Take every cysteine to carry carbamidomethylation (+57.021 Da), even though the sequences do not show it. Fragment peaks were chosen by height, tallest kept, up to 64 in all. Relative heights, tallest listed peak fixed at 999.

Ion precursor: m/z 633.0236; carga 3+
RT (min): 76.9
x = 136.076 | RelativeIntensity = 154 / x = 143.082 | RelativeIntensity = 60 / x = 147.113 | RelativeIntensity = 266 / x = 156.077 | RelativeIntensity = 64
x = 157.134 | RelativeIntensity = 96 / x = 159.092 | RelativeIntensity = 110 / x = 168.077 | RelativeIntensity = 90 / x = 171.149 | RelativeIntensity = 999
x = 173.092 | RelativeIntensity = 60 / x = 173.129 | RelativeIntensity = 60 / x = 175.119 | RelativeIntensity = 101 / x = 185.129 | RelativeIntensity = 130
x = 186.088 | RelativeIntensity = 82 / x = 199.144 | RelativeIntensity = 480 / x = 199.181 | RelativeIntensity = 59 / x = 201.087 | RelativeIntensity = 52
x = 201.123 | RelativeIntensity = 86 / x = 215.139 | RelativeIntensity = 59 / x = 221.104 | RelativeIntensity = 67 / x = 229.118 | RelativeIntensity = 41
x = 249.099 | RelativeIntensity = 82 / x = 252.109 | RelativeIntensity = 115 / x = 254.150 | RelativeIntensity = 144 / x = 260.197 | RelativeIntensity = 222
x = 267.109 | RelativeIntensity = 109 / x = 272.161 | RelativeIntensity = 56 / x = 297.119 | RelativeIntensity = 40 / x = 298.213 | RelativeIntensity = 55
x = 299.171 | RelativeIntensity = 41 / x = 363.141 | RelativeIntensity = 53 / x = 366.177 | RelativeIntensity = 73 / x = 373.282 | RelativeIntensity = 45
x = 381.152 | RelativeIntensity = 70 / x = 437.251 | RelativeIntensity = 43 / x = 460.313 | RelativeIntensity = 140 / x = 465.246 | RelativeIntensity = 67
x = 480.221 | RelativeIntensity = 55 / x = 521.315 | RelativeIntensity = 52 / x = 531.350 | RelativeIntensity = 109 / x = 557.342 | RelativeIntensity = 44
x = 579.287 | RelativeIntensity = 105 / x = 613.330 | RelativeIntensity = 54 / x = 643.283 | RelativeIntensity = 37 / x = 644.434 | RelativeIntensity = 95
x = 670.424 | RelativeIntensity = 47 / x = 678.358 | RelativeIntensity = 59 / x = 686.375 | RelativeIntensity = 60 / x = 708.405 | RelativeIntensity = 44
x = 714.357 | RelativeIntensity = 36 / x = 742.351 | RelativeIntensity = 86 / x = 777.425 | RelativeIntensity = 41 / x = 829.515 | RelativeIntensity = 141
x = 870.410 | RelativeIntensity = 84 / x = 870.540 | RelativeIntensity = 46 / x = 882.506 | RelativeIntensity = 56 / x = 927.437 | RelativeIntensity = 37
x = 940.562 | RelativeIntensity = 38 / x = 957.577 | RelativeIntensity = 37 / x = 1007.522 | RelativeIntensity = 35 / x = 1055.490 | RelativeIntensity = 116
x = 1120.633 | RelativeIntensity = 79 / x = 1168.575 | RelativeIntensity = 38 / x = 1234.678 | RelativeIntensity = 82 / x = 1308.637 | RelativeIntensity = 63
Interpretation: VVVVEHNYQGQLASIIK (almost certain, 99%)
Modified residues: none; Molecular formula: C86H141N23O25; Monoisotopic mass: 1896.0469 Da; Precursor mass error: +1.1 ppm; Explained intensity: 70%; Cleavages seen: 13 of 16; Observed mass: 1896.049 Da; Residues whose order the peaks leave open: V4-E5, G10-Q11
Peak assignments:
171.149,a2
199.144,b2
147.113,y1
260.197,y2
136.076,immonium Y
254.150,internal LAS-H2O
829.515,y8
460.313,y4
185.129,internal LA
252.109,internal HN
531.350,y5
267.109,internal EH
157.134,internal LA-CO
644.434,y6
201.123,internal SI
1234.678,y11
186.088,internal QG
249.099,internal EH-H2O
1120.633,y10
366.177,internal VEH
381.152,internal EHN
465.246,internal VVEH
173.129,internal SI-CO
686.375,y12^2+
272.161,internal LAS
480.221,internal VEHN
298.213,b3
363.141,internal EHN-H2O
373.282,y3
299.171,internal GQL
229.118,internal VE
777.425,b7
957.577,y9

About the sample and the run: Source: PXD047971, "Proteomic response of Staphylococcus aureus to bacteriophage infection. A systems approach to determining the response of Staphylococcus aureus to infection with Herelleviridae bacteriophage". Material from Staphylococcus aureus was analysed. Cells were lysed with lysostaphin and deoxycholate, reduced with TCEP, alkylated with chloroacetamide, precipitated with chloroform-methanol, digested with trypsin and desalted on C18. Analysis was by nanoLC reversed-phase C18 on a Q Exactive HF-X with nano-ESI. Sample details: strain: SA191REV (sequence type 239); material: cells; medium: LB. Proteolysis was carried out with trypsin.